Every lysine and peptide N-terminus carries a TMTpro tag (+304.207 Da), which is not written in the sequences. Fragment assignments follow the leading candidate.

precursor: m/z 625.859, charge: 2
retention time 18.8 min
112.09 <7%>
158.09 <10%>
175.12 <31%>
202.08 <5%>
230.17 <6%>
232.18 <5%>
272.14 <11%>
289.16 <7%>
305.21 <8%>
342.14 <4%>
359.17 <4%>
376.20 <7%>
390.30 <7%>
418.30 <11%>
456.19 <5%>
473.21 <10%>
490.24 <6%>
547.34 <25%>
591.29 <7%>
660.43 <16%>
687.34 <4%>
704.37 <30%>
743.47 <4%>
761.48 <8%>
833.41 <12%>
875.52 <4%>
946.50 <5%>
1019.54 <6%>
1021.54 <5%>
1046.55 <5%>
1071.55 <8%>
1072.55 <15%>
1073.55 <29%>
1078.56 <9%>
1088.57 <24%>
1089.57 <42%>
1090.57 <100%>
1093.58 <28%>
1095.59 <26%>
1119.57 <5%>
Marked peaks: y1+ 175.12, y6+ 704.37, b2+ 547.34, b3+ 660.43, y7+ 833.41, b1+ 418.30, y2-NH3+ 272.14, y4-NH3+ 473.21, y1-NH3+ 158.09, b4+ 761.48, intact tag 305.21, imm(R-NH3) 112.09, y5+ 591.29, y3+ 376.20, y2+ 289.16, a1+ 390.30, y4+ 490.24, b4-H2O+ 743.47, y3-NH3+ 359.17, b5+ 875.52, y6-NH3+ 687.34
Hits: {"LELTNSNR": "firm, 99%"}
PTMs: only the fixed ones
Chemical formula: C46[13C]7H92N14[15N]2O18
Explained intensity: 41%
Backbone bonds with an ion: 7 of 7
Organism: Mus musculus

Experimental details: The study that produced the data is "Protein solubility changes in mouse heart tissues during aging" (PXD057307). Sample from Mus musculus. Conditions of this sample: material: heart tissue; fraction: 31. Proteins were cut into peptides with trypsin. Instrument: Q Exactive HF; fragmentation: HCD.